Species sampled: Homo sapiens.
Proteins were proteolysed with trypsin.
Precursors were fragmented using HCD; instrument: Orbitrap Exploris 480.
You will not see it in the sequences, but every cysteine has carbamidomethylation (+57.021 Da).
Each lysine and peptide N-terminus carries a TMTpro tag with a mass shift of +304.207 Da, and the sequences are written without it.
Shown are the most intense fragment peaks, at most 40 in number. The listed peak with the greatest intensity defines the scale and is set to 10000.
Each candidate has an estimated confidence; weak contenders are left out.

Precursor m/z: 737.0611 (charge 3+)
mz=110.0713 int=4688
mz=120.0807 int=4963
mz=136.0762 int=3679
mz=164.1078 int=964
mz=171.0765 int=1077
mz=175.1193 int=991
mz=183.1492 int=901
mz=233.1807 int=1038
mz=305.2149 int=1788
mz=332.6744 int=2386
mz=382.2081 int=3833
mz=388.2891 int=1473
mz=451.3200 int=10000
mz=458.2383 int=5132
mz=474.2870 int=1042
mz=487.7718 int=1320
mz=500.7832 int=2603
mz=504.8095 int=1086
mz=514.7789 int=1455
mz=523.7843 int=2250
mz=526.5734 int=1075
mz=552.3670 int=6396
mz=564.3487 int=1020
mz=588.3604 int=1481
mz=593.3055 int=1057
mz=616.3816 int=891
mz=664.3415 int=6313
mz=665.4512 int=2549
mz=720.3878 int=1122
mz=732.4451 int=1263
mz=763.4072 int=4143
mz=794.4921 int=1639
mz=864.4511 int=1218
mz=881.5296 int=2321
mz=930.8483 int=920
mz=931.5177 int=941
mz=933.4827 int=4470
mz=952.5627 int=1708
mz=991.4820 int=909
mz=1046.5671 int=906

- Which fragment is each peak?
  305.2149 -> tag ion | 451.3200 -> y1 | 552.3670 -> y2 | 593.3055 -> b3 | 664.3415 -> b4 | 665.4512 -> y3 | 763.4072 -> b5 | 794.4921 -> y4 | 864.4511 -> b6 | 881.5296 -> y5 | 933.4827 -> b7-H3PO4 | 952.5627 -> y6 | 1046.5671 -> b8-H3PO4

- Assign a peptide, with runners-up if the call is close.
  AGCAVTS[Phospho]LLASELTK
Confidence in the match: 0.90
Lower-ranked matches: none close

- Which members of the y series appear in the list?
  y1, y2, y3, y4, y5 and y6.